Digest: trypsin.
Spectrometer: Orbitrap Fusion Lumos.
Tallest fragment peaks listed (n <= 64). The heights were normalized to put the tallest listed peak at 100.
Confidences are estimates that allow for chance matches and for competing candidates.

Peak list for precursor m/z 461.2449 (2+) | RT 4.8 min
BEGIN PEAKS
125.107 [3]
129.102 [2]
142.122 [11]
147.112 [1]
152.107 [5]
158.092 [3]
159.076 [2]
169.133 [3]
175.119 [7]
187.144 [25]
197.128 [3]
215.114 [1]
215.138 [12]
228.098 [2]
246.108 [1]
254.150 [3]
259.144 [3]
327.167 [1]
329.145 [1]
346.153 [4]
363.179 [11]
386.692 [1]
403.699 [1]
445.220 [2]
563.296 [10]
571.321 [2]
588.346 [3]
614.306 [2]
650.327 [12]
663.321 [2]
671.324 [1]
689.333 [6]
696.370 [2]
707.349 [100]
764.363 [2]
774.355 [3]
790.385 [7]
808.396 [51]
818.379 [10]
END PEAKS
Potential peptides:
#1 LTGSTVGMR (firm, 99%)
Chemical formula: C37H68N12O13S; Calculated monoisotopic mass: 920.4750 Da; Mass error: +0.3 ppm; Explained intensity: 81%; Cleavages seen: 6 of 8
Marked peaks: y7 707.349, y8 808.396, a2 187.144, y6 650.327, b2 215.138, y3 363.179, y5 563.296, y8-H2O 790.385, y1 175.119, y7-H2O 689.333, y3-NH3 346.153, b2-H2O 197.128, b3-H2O 254.150, y1-NH3 158.092, internal TG 159.076, internal TGS-H2O 228.098, y4-NH3 445.220, internal TGS 246.108